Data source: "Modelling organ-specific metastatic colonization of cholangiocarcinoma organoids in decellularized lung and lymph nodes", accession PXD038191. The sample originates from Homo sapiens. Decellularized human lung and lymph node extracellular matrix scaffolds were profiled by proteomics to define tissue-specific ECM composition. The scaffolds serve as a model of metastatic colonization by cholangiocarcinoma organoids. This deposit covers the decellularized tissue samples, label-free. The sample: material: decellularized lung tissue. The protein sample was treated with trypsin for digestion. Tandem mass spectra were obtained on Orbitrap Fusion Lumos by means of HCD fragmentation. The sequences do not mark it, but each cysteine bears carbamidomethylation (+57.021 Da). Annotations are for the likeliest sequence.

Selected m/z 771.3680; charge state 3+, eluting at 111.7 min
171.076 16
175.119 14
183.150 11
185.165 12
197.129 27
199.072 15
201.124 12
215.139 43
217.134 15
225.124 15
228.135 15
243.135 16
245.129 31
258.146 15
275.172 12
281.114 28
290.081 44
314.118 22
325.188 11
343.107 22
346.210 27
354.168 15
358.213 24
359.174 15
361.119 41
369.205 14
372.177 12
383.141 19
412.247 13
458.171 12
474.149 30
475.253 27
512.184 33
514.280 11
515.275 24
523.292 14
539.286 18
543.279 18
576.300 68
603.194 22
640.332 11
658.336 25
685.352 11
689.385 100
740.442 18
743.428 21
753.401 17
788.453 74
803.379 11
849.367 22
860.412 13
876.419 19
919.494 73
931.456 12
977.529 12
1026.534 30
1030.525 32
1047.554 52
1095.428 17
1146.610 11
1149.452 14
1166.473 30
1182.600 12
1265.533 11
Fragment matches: 275.172 [y2] | 346.210 [y3] | 475.253 [y4] | 576.300 [y5] | 689.385 [y6] | 788.453 [y7] | 919.494 [y8] | 1047.554 [y9] | 243.135 [b2] | 372.177 [b3] | 849.367 [b7] | 1095.428 [b9] | 1166.473 [b10] | 1265.533 [b11] | 258.146 [y2-NH3] | 1030.525 [y9-NH3] | 515.275 [y9-H2O++] | 658.336 [y12-NH3++] | 225.124 [b2-H2O] | 354.168 [b3-H2O] | 1149.452 [b10-NH3] | 215.139 [a2] | 228.135 [int VQ] | 359.174 [int VQM] | 361.119 [int NMD]
Possible peptides:
1. ELEFDTNMDAVQMVITEAQK [very high]
Monoisotopic mass: 2311.0712 Da
Matched intensity: 53%
Bonds covered: 13 of 19
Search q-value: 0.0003
Protein match: Laminin subunit gamma-2 (LAMC2, Q13753)
Species: Homo sapiens
Neutral mass: 2311.082 Da
Order not fixed by the main ion series: E1-L2, F4-N7, M8-D9, Q19-K20